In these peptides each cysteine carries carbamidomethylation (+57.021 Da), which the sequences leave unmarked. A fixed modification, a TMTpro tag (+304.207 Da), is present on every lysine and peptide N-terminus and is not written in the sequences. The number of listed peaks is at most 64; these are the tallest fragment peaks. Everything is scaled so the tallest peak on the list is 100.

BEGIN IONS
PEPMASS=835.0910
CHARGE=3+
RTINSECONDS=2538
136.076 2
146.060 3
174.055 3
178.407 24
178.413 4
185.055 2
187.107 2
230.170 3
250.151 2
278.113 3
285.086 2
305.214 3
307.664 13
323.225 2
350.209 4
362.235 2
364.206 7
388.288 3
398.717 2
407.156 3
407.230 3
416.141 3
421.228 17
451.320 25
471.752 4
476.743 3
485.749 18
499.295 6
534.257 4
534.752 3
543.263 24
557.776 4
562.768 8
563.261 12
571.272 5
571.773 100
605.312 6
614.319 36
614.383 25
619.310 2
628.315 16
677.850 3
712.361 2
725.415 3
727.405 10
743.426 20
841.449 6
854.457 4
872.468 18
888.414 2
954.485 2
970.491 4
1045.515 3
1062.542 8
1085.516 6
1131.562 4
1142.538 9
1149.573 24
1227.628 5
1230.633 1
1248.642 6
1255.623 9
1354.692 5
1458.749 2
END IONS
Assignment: GHDLNEDGLVSW(kyn)EEYK - 0.90
Mods: oxidation to kynurenine on W12
Molecular formula: C98[13C]14H169N23[15N]4O37
Calculated monoisotopic mass: 2502.2524 Da
Explained intensity: 86%
Bonds covered: 15 of 15
Taxon: Homo sapiens
Neutral mass: 2502.251 Da
Residues the ladder does not order: none
Fragment matches: imm Y at 136.076, internal VS at 187.107, b2^2 at 250.151, internal SW(kyn) at 278.113, tag ion at 305.214, b3^2 at 307.664, b1 at 362.235, b4^2 at 364.206, internal SW(kyn)E at 407.156, internal NEDG at 416.141, b5^2 at 421.228, y1 at 451.320, b6-18^2 at 476.743, b6^2 at 485.749, b2 at 499.295, b7-18^2 at 534.257, b7-17^2 at 534.752, b7^2 at 543.263, b8-18^2 at 562.768, b8-17^2 at 563.261, b8^2 at 571.773, b3 at 614.319, y2 at 614.383, b9-18^2 at 619.310, b9^2 at 628.315, b10^2 at 677.850, b11-18^2 at 712.361, y3-18 at 725.415, b4 at 727.405, y3 at 743.426, b5 at 841.449, y4-18 at 854.457, y4 at 872.468, b6 at 970.491, y5-17 at 1045.515, y5 at 1062.542, b7 at 1085.516, y6-18 at 1131.562, b8 at 1142.538, y6 at 1149.573, a9 at 1227.628, y7-18 at 1230.633, y7 at 1248.642, b9 at 1255.623, b10 at 1354.692

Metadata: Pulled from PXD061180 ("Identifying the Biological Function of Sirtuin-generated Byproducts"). The material is from Homo sapiens. Sample conditions: strain: HCT116; material: cell lysate; extract: soluble fraction after 48-58 °C heat gradient; multiplexed treatments: water control, O-acetyl-ADP-ribose, ADP-ribose, nicotinamide, NAD, AMP (1 mM each). The peptides result from digestion with trypsin. Fragmentation: HCD; instrument: Orbitrap Fusion Lumos.